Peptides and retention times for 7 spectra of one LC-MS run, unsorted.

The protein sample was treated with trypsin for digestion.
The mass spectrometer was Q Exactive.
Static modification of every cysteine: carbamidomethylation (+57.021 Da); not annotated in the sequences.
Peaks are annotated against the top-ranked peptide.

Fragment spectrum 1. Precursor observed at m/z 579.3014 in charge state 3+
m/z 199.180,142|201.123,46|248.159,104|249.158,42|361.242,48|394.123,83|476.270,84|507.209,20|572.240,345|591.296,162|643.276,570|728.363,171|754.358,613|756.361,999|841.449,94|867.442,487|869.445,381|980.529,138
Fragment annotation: y2 248.159, y3 361.242, y4 476.270, y5 591.296, y6 754.358, y7 867.442, y8 980.529, b5 572.240, b6 643.276, b7 756.361, b8 869.445, a7 728.363, a8 841.449, internal YDD 394.123, internal IYDD 507.209
Proposed peptide: DRGQDALIIYDDLTK
Est. probability: 0.99
Close rivals: none in contention
Retention time: 59.9 min

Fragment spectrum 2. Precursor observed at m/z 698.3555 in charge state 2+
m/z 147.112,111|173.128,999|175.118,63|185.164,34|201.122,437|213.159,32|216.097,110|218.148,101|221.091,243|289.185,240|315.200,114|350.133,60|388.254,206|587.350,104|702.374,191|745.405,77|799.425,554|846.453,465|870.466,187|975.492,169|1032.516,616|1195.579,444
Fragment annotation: y1 147.112, y2 218.148, y3 289.185, y4 388.254, y7 745.405, y8 846.453, y9 975.492, y10 1032.516, y11 1195.579, b2 201.122, a2 173.128, internal IV-CO 185.164, internal IV 213.159, internal YG 221.091, internal YGE 350.133
Proposed peptide: SLYGETDEIVAAK
Est. probability: 0.99
Close rivals: none in contention
Retention time: 40.4 min

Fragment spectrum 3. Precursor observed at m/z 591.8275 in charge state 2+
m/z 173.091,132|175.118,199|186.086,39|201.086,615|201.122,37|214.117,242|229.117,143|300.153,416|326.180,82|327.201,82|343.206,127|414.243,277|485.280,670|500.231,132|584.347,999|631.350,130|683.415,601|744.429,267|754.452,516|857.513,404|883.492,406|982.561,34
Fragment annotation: y1 175.118, y3 343.206, y4 414.243, y5 485.280, y6 584.347, y7 683.415, y8 754.452, y9 883.492, y10 982.561, b2 201.086, b3 300.153, b5 500.231, y3-NH3 326.180, a2 173.091, internal EV-CO 201.122, internal EV 229.117
Proposed peptide: AEVEAVVAAPAR
Est. probability: 0.99
Close rivals: none in contention
Retention time: 28.7 min

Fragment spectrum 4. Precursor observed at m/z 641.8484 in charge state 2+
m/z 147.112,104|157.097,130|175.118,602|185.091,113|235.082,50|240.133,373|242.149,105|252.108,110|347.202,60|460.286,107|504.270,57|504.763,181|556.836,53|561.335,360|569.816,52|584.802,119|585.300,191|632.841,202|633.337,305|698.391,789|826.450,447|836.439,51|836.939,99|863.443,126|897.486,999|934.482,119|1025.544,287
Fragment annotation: y1 175.118, y3 347.202, y4 460.286, y5 561.335, y6 698.391, y7 826.450, y8 897.486, y9 1025.544, y10++ 569.816, b6 585.300, b10++ 504.270, y9-NH3++ 504.763, b3-H2O 240.133, p-H2O++ 632.841, p-NH3++ 633.337, internal LQ 242.149
Proposed peptide: GSLQAQHTLATR
Est. probability: 0.99
Close rivals: none in contention
Retention time: 16.7 min

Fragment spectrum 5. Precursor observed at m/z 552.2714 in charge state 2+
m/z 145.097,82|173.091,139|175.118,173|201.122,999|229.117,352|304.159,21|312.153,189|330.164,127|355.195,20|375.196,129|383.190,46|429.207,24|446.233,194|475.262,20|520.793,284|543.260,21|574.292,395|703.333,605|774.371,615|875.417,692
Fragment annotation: y1 175.118, y2 304.159, y3 375.196, y4 446.233, y5 574.292, y6 703.333, y7 774.371, y8 875.417, b2 229.117, b3 330.164, y4-NH3 429.207, b3-H2O 312.153, b4-H2O 383.190, a2 201.122, p-H2O++ 543.260, internal TA-CO 145.097, internal TA 173.091
Proposed peptide: DLTAEQAAER
Est. probability: 0.99
Close rivals: none in contention
Retention time: 17.7 min

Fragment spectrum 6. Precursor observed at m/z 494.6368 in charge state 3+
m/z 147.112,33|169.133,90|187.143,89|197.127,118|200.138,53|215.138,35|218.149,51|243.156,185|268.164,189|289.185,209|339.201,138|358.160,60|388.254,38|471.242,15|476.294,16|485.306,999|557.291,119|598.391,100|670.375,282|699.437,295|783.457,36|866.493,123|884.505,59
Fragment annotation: y1 147.112, y2 218.149, y3 289.185, y4 388.254, y5 485.306, y5++ 243.156, y6 598.391, y7 699.437, b2 200.138, b5 557.291, b6 670.375, b7 783.457, b8 884.505, b8-H2O 866.493, internal PV-CO 169.133, internal LT-CO 187.143, internal PV 197.127, internal LT 215.138, internal PVA 268.164, internal PVAA 339.201, internal LED 358.160, internal LEDI 471.242
Proposed peptide: AKLEDILTIPVAAK
Est. probability: 0.99
Close rivals: none in contention
Retention time: 60.7 min

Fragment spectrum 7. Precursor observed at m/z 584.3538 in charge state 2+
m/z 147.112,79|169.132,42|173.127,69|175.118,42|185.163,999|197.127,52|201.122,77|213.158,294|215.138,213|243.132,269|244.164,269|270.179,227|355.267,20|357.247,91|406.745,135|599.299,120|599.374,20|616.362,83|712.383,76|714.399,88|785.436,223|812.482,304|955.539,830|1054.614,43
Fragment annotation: y1 147.112, y2 244.164, y3 357.247, y5 599.374, y6 714.399, y7 785.436, y9 955.539, y10 1054.614, b2 213.158, b3 270.179, a2 185.163, internal IE-CO 215.138, internal IE 243.132
Proposed peptide: IVGLADIELPK
Est. probability: 0.99
Close rivals: none in contention
Retention time: 62.8 min